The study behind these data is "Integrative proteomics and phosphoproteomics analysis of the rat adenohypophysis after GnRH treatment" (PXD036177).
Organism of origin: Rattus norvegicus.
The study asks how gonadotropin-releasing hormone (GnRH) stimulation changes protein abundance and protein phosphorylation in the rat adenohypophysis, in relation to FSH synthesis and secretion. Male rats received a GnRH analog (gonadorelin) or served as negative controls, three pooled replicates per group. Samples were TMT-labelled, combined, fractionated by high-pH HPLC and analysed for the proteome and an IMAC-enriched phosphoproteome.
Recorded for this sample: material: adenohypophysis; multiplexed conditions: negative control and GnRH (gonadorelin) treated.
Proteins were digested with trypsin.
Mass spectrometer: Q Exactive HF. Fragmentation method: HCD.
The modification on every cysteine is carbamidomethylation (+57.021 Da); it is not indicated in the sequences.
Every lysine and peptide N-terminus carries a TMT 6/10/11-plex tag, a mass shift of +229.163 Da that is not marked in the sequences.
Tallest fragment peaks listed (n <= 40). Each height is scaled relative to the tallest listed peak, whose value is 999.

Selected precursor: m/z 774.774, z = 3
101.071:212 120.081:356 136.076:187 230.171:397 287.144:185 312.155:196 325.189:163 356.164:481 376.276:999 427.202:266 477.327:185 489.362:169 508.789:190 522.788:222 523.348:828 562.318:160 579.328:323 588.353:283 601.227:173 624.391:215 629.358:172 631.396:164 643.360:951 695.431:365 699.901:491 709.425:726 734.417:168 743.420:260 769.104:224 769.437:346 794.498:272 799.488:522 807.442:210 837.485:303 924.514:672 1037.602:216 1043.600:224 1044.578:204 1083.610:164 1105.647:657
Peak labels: 376.276 is y1, 523.348 is y2, 709.425 is y3, 837.485 is y4, 924.514 is y5, 1037.602 is y6, 1044.578 is b7, 522.788 is b7++, 579.328 is b8++, 643.360 is b9++, 699.901 is b10++, 743.420 is b11++, 807.442 is b12++, 734.417 is b11-H2O++, 769.104 is parent-NH3+++, 101.071 is imm(Q), 120.081 is imm(F), 230.171 is cleaved tag, 769.437 is parent-NH3+++ M+1
Match: DRFEPGILQLSQWFK
Estimated probability: 0.99
Alternative assignments: none close
Formula: C104[13C]8H170N24[15N]2O27; Calculated mass: 2321.2938 Da; Explained intensity: 60%; Measured neutral mass: 2321.300 Da; Residues whose order the peaks leave open: D1-I7